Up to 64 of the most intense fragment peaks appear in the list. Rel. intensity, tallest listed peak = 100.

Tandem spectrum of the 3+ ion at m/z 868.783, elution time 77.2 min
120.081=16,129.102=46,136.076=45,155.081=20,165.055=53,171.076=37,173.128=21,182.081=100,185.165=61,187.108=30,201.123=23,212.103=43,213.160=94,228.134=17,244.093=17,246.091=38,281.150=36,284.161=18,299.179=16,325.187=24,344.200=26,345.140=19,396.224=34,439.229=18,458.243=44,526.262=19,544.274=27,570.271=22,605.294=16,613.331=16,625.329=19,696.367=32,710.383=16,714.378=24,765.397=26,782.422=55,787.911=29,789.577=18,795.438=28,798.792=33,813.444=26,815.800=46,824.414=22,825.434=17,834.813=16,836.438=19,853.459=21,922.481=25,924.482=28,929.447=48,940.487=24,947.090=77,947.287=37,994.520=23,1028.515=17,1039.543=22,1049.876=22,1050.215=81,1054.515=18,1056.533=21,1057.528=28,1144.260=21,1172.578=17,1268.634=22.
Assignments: 182.08 -> y1; 281.15 -> y2; 824.41 -> y7; 994.52 -> y9; 213.16 -> b2; 344.20 -> b3; 458.24 -> b4; 782.42 -> b7; 853.46 -> b8; 940.49 -> b9; 765.40 -> b7-NH3; 836.44 -> b8-NH3; 922.48 -> b9-H2O; 185.17 -> a2; 325.19 -> PNI internal; 345.14 -> TNE internal; 396.22 -> PNIA internal; 439.23 -> NPNI internal; 136.08 -> Y immonium
Match: VLMNPNIASVQTNEVGLKQADTVY [0.90]
Matched intensity: 36%
Cleavages seen: 10 of 23
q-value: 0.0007
From protein: Carbamoyl-phosphate synthase [ammonia], mitochondrial (CPS1, P31327)
Location: 460-483

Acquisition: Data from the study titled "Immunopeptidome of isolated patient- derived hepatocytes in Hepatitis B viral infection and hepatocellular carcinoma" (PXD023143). Sample species: Homo sapiens. Experimental condition: extract: HLA-I bound peptides (immunoprecipitation). These peptides were analyzed without prior protease digestion. Mass spectrometer: Orbitrap Fusion Lumos. Fragmentation method: HCD.